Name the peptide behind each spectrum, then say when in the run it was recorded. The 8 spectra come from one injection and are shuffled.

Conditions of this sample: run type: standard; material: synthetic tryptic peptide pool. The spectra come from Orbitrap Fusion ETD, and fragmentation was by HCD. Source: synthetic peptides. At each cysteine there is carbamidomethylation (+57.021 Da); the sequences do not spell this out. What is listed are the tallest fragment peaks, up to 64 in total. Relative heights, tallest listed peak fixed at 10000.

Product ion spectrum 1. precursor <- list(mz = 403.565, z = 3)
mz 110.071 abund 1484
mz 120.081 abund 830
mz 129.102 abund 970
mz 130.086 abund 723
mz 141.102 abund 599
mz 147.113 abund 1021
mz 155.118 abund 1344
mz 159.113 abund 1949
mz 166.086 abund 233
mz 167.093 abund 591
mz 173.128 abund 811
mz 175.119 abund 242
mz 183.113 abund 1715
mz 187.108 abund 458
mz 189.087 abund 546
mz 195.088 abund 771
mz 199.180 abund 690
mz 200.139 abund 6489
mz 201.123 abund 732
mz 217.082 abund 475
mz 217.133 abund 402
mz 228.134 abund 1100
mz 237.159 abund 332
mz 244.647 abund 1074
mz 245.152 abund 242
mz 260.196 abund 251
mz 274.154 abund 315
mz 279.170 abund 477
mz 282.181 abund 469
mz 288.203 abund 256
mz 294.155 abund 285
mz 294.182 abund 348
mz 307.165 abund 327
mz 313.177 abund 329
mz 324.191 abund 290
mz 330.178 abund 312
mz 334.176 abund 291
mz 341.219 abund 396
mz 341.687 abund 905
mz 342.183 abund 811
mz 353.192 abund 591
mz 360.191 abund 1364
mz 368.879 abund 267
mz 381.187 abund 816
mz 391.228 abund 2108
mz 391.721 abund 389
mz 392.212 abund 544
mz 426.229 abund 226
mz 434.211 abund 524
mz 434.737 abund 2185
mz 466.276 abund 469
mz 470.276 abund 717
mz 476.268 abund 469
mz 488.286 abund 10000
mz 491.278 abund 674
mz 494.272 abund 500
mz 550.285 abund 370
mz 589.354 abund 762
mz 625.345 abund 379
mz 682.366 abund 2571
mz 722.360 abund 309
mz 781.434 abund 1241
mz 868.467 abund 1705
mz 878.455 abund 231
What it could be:
- NLLSVGHPPFK 99%
Peaks accounted for:
- imm(H), 110.07
- imm(F), 120.08
- y1-H2O, 129.10
- y1-NH3, 130.09
- y1, 147.11
- int. SV-CO, 159.11
- int. GH-CO, 167.09
- int. LS-CO, 173.13
- int. LS-H2O, 183.11
- int. SV, 187.11
- int. GH, 195.09
- a2, 200.14
- int. LS, 201.12
- b2, 228.13
- y4++, 244.65
- y4++ M+1, 245.15
- int. VGH, 294.16
- y2, 294.18
- y5++, 313.18
- b3-NH3, 324.19
- b3, 341.22
- y6++, 341.69
- int. PPF, 342.18
- int. SVGH, 381.19
- y8++, 434.74
- y4-H2O, 470.28
- y4, 488.29
- y9++, 491.28
- y5, 625.35
- y6, 682.37
- y7, 781.43
- y8, 868.47
Elution time: 34.2 minutes

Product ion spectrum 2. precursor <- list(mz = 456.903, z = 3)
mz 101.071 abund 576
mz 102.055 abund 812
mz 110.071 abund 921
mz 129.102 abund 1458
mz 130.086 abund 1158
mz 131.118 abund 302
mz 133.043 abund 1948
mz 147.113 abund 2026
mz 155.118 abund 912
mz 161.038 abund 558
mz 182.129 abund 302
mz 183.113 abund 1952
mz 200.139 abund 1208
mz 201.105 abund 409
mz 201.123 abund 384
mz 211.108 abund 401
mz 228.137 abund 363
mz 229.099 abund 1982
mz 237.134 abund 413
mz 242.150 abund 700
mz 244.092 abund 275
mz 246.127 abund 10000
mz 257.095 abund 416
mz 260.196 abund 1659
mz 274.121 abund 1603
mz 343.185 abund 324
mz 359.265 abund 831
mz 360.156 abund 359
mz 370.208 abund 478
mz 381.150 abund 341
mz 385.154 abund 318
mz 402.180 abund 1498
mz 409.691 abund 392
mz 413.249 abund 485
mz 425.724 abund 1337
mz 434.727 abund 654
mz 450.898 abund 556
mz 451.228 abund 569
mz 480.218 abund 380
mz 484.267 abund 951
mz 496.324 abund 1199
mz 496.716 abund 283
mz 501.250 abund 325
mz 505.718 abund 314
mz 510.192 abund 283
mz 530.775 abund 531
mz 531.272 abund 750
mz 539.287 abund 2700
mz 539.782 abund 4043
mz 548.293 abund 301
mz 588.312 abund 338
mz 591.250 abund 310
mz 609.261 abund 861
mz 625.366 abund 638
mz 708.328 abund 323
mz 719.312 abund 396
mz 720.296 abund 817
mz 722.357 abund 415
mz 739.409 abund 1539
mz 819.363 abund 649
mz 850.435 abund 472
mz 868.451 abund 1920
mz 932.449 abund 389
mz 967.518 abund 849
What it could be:
- CLQVENEHVLK 99%
Peaks accounted for:
- imm(Q), 101.07
- imm(E), 102.06
- imm(H), 110.07
- y1-H2O, 129.10
- y1-NH3, 130.09
- a1, 133.04
- y1, 147.11
- int. QV-CO, 200.14
- int. QV, 228.14
- int. HV, 237.13
- int. LQ, 242.15
- int. EN, 244.09
- a2, 246.13
- y2, 260.20
- b2, 274.12
- y3, 359.27
- y6++, 370.21
- int. NEH, 381.15
- b3-NH3, 385.15
- b3, 402.18
- y7-H2O++, 425.72
- y7++, 434.73
- prec-H2O+++, 450.90
- prec-NH3+++, 451.23
- int. NEHV, 480.22
- y8++, 484.27
- y4, 496.32
- b8-H2O++, 496.72
- b4, 501.25
- b8++, 505.72
- int. ENEH, 510.19
- y9-H2O++, 539.29
- y9-NH3++, 539.78
- y9++, 548.29
- y5, 625.37
- y6, 739.41
- y7-H2O, 850.44
- y7, 868.45
- y8, 967.52
Elution time: 24.7 minutes

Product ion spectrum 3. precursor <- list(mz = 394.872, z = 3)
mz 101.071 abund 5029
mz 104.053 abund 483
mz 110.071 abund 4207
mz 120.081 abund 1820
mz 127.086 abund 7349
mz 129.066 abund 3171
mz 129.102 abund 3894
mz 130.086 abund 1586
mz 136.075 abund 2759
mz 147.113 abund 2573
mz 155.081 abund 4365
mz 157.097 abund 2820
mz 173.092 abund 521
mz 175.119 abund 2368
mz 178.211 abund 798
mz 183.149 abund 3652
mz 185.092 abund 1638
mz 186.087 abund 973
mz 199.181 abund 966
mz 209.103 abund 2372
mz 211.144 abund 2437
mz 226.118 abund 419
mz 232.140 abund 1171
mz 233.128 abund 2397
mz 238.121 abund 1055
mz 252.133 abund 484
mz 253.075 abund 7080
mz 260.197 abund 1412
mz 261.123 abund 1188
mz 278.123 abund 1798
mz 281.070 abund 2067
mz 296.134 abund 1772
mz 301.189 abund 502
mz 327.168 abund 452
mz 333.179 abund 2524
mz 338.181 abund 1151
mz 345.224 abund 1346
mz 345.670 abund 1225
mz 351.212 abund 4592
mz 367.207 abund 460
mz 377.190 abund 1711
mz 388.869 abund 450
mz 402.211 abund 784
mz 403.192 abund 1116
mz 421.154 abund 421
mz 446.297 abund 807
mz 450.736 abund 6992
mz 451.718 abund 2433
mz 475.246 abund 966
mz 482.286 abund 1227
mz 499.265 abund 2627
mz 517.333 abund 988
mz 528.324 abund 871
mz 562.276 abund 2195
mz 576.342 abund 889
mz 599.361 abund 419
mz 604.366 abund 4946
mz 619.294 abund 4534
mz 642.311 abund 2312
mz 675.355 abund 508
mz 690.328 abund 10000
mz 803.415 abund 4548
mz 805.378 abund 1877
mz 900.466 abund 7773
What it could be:
- GAGPPLAGSHYR 99%
Peaks accounted for:
- a2, 101.07
- imm(H), 110.07
- int. GP-CO, 127.09
- b2, 129.07
- imm(Y), 136.08
- int. GP, 155.08
- y1, 175.12
- int. PL-CO, 183.15
- b3, 186.09
- int. PL, 211.14
- int. AGP, 226.12
- y3++, 238.12
- int. GPP, 252.13
- y9+++, 333.18
- y2, 338.18
- y6++, 345.67
- prec-H2O+++, 388.87
- y7++, 402.21
- y8++, 450.74
- y3, 475.25
- y9++, 499.27
- y4, 562.28
- y5, 619.29
- y6, 690.33
- y7, 803.42
- y8, 900.47
Elution time: 19.2 minutes

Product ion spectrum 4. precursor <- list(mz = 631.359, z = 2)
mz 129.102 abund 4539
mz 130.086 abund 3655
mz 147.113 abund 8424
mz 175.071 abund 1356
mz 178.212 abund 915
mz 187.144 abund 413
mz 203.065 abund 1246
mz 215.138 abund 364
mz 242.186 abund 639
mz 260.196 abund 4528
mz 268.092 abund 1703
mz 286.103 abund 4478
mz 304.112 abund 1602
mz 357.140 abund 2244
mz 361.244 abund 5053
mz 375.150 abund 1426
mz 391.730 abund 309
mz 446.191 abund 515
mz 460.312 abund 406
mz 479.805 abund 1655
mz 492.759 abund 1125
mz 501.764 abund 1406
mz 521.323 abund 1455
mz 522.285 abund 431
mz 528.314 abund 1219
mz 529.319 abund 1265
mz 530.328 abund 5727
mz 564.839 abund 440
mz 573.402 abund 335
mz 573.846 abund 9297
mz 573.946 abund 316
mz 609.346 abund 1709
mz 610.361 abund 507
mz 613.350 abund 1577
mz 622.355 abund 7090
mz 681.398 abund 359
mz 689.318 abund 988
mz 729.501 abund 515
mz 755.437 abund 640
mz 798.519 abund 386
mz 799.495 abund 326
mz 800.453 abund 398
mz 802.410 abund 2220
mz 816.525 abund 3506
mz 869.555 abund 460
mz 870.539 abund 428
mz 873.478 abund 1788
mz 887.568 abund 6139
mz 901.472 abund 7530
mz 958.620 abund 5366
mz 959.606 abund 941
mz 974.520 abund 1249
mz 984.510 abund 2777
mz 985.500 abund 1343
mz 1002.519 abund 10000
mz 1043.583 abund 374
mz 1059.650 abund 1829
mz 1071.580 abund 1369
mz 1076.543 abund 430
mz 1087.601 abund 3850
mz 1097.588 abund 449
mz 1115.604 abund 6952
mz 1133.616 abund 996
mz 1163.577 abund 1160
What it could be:
- DSTAASRLVTLK 99%
Peaks accounted for:
- y1-H2O, 129.10
- y1-NH3, 130.09
- y1, 147.11
- a2, 175.07
- int. TL-CO, 187.14
- b2, 203.07
- int. TL, 215.14
- y2-H2O, 242.19
- y2, 260.20
- b3-H2O, 286.10
- b3, 304.11
- b4-H2O, 357.14
- y3, 361.24
- b4, 375.15
- b5, 446.19
- y4, 460.31
- y9++, 479.81
- b10-H2O++, 492.76
- b10++, 501.76
- y10-H2O++, 521.32
- y10++, 530.33
- y11-H2O++, 564.84
- y5, 573.40
- y11++, 573.85
- prec-H2O++, 622.36
- b7, 689.32
- y6, 729.50
- y7-H2O, 798.52
- y7-NH3, 799.50
- b8, 802.41
- y7, 816.53
- y8-H2O, 869.56
- y8-NH3, 870.54
- a9, 873.48
- y8, 887.57
- b9, 901.47
- a10, 974.52
- b10-H2O, 984.51
- b10-NH3, 985.50
- b10, 1002.52
- y10, 1059.65
- a11, 1087.60
- b11-H2O, 1097.59
- b11, 1115.60
Elution time: 29.1 minutes

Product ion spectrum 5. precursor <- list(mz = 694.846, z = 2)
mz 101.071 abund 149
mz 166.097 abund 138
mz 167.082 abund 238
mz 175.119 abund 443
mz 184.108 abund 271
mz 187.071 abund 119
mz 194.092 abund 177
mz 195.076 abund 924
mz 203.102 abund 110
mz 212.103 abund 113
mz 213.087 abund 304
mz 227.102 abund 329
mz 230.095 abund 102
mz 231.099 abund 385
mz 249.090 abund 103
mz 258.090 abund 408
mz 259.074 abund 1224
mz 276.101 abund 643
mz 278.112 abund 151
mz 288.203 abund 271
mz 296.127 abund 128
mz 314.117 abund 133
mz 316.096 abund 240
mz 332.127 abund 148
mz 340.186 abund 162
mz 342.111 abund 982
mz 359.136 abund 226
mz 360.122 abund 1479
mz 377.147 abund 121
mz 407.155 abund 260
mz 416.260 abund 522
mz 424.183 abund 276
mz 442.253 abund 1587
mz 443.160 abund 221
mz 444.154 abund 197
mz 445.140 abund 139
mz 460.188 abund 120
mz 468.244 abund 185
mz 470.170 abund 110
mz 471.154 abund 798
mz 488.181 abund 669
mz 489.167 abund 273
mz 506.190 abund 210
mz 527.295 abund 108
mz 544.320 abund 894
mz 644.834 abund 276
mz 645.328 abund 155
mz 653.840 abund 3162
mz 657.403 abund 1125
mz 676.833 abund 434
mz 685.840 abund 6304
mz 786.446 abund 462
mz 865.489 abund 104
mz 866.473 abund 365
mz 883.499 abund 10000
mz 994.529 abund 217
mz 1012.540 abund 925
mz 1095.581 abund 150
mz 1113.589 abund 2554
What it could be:
- QM[Oxidation]TEPELQQLR 99%
Peaks accounted for:
- a1, 101.07
- y1, 175.12
- int. TE-CO, 203.10
- b2-CH4SO, 212.10
- int. TE-H2O, 213.09
- int. EP, 227.10
- int. TE, 231.10
- int. M[Oxidation]T, 249.09
- b2-H2O, 258.09
- b2-NH3, 259.07
- b2, 276.10
- y2, 288.20
- int. PEL, 340.19
- b3-H2O, 359.14
- b3-NH3, 360.12
- b3, 377.15
- y3, 416.26
- y7++, 442.25
- int. PELQ, 468.24
- b4-H2O, 488.18
- b4-NH3, 489.17
- b4, 506.19
- y4-NH3, 527.30
- y4, 544.32
- y5, 657.40
- prec-H2O++, 685.84
- y6, 786.45
- y7-H2O, 865.49
- y7-NH3, 866.47
- y7, 883.50
- y8-H2O, 994.53
- y8, 1012.54
- y9-H2O, 1095.58
- y9, 1113.59
Elution time: 28.0 minutes

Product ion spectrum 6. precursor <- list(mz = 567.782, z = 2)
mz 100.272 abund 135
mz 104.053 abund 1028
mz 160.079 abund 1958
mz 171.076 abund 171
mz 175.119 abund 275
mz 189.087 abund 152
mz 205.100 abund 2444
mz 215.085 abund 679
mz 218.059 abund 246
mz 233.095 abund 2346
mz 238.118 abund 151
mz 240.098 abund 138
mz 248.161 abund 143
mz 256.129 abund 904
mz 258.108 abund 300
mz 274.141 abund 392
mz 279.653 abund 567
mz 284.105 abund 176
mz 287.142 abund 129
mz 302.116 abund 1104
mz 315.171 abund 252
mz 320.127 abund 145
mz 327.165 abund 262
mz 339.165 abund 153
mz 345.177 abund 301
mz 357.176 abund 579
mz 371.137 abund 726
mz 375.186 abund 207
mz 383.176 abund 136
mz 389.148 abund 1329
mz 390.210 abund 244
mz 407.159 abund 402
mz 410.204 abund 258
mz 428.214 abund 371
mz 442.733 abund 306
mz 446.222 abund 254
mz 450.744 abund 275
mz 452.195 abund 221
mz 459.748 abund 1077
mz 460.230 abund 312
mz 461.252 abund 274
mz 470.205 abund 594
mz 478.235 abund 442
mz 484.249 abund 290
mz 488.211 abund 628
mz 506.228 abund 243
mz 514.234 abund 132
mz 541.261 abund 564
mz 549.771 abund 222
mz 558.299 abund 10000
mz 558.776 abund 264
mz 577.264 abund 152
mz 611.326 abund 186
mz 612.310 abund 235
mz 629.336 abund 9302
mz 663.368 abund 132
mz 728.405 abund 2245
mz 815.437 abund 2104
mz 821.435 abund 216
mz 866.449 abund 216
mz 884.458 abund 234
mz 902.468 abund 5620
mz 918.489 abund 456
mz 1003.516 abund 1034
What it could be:
- MTSSVAPASQR 99%
Peaks accounted for:
- imm(M), 104.05
- int. TS-H2O, 171.08
- y1, 175.12
- int. TS, 189.09
- a2, 205.10
- b2-H2O, 215.09
- b2, 233.10
- int. PAS-H2O, 238.12
- int. PAS, 256.13
- int. SSV, 274.14
- y5++, 279.65
- b3-H2O, 302.12
- y6++, 315.17
- b3, 320.13
- int. APAS, 327.17
- int. SSVA, 345.18
- int. TSSV, 375.19
- b4-H2O, 389.15
- y3, 390.21
- b4, 407.16
- y9-H2O++, 442.73
- a5, 478.24
- b5, 506.23
- y5, 558.30
- prec-H2O++, 558.78
- b6, 577.26
- y6-H2O, 611.33
- y6-NH3, 612.31
- y6, 629.34
- y7, 728.41
- y8, 815.44
- y9-H2O, 884.46
- y9, 902.47
- y10, 1003.52
Elution time: 15.0 minutes

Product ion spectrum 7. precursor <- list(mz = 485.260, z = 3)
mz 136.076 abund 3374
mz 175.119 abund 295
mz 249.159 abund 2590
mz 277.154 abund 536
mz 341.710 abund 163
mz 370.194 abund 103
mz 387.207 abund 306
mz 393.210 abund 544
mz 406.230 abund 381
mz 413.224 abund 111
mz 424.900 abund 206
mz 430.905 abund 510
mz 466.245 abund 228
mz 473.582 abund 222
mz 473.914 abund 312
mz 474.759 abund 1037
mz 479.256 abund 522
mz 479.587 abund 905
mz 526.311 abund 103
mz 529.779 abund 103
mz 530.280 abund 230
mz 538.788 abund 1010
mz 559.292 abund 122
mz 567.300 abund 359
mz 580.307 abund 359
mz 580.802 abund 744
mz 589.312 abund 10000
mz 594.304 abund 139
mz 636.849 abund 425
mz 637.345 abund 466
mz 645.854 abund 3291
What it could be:
- YLTQHERIHTR 99%
Peaks accounted for:
- imm(Y), 136.08
- y1, 175.12
- a2, 249.16
- b2, 277.15
- y5++, 341.71
- y9+++, 393.21
- y6++, 406.23
- y3, 413.22
- y10+++, 430.91
- y7-NH3++, 466.25
- y7++, 474.76
- prec-H2O+++, 479.26
- prec-NH3+++, 479.59
- y4, 526.31
- y8-H2O++, 529.78
- y8-NH3++, 530.28
- y8++, 538.79
- y9-H2O++, 580.31
- b9-H2O++, 580.80
- y9++, 589.31
- y10-H2O++, 636.85
- y10-NH3++, 637.35
- y10++, 645.85
Elution time: 12.2 minutes

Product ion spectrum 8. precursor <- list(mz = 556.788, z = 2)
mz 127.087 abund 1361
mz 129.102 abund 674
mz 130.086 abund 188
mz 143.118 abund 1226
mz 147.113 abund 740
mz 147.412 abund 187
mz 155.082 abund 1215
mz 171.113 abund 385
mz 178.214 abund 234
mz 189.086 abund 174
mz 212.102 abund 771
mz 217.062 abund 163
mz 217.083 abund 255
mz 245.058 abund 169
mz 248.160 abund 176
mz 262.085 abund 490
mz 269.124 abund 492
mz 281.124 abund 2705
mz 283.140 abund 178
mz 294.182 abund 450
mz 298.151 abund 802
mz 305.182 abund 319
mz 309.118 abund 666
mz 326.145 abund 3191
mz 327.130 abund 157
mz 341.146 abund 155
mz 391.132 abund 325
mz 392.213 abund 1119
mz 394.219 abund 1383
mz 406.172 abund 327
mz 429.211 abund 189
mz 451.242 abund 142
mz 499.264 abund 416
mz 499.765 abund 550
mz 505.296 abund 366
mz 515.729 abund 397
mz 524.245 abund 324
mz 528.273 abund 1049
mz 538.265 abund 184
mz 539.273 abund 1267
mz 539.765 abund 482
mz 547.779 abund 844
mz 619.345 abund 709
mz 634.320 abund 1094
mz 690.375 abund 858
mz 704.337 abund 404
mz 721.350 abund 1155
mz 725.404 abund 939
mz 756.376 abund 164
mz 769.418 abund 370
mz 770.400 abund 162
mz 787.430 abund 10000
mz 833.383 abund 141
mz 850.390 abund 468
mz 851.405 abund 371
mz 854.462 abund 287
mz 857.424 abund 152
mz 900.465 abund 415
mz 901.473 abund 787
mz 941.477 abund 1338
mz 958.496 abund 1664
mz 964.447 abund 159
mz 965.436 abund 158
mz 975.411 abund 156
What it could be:
- GPGNPANLSGTK 99%
Peaks accounted for:
- a2, 127.09
- y1-H2O, 129.10
- y1-NH3, 130.09
- y1, 147.11
- b2, 155.08
- b3, 212.10
- y2, 248.16
- int. PGN, 269.12
- int. NPA, 283.14
- a4, 298.15
- y3, 305.18
- b4-NH3, 309.12
- b4, 326.15
- y4, 392.21
- y8++, 394.22
- b5-NH3, 406.17
- y9++, 451.24
- y5, 505.30
- y11++, 528.27
- prec-H2O++, 547.78
- y6, 619.35
- y7, 690.38
- b8-NH3, 704.34
- y8-H2O, 769.42
- y8-NH3, 770.40
- y8, 787.43
- y9, 901.47
- y10-NH3, 941.48
- y10, 958.50
Elution time: 17.4 minutes